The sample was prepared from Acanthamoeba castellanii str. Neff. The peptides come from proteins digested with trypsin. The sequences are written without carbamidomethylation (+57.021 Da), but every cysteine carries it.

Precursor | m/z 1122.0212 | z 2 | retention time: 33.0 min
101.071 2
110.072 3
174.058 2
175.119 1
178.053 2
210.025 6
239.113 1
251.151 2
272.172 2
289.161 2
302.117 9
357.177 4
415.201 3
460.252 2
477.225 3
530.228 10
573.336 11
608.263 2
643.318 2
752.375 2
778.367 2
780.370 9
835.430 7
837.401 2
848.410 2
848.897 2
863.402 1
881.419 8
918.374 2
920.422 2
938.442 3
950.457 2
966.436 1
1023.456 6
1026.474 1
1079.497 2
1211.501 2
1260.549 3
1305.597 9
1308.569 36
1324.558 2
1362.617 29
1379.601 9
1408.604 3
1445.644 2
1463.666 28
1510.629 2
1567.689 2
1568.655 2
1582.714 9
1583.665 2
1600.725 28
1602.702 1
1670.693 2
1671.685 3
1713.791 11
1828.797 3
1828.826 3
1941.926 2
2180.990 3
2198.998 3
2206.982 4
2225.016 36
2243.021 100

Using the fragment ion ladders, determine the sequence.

The precursor's neutral mass is 2242.028 Da, given m/z 1122.0212 and charge 2+.

y series (read from the C-terminus; start 19.018, water plus a proton):
y1 175.119: +156.101 = R
y2 272.172: +97.053 = P
y4 460.252: +188.080 = maybe G + M, or S + T; order not shown
y5 573.336: +113.084 = L/I
y7 835.430: +262.094 = maybe D + F, or M + M; order not shown
y8 950.457: +115.027 = D
y9 1079.497: +129.040 = E
y11 1305.597: +226.100 = maybe E + P; order not shown
y12 1362.617: +57.020 = G
y13 1463.666: +101.049 = T
y14 1600.725: +137.059 = H
y16 1828.826: +228.101 = maybe D + L/I, or E + V, or M + P, or N + N; order not shown
y17 1941.926: +113.100 = L/I
Step from the last y ion to MH+: 301.11 = maybe D + W; order not shown

b series (read from the N-terminus; start 1.007, a proton):
b1 174.058: +173.051 = M with the terminal +42.01
b2 302.117: +128.059 = Q
b3 415.201: +113.084 = L/I
b4 530.228: +115.027 = D
b5 643.318: +113.090 = L/I
b6 780.370: +137.052 = H
b7 881.419: +101.049 = T
b8 938.442: +57.023 = G
b? 1408.604: +470.162 = residues not identified by this step
b? 1670.693: +262.089 = maybe D + F, or M + M; order not shown

Result: [+42.0106]-MQLDLHTG<226.100>ED<262.089>L<188.080>PR, incomplete where a mass is shown. L is written for L/I.

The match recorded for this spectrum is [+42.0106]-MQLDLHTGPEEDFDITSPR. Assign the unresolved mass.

PE weighs 226.095, for the gap of 226.100.
FD weighs 262.095, for the gap of 262.089.
TS weighs 188.080, for the gap of 188.080.
Its calculated mass is 2242.021 Da, and the precursor gives 2242.028.

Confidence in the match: 99%
Peaks accounted for: imm Q = 101.071, imm H = 110.072, b1 = 174.058, y1 = 175.119, HT internal = 239.113, LH internal = 251.151, y2 = 272.172, b2 = 302.117, QLD internal = 357.177, b3 = 415.201, y4 = 460.252, b4 = 530.228, y5 = 573.336, b5 = 643.318, a6 = 752.375, b6 = 780.370, y7 = 835.430, y15-H2O++ = 848.410, y15-NH3++ = 848.897, b7-H2O = 863.402, b7 = 881.419, b8-H2O = 920.422, b8 = 938.442, y8 = 950.457, y9 = 1079.497, y11 = 1305.597, y12 = 1362.617, b12 = 1408.604, y13-H2O = 1445.644, y13 = 1463.666, y14-H2O = 1582.714, y14 = 1600.725, b14 = 1670.693, b14 isotope = 1671.685, y16 = 1828.826, y17 = 1941.926, parent = 2243.021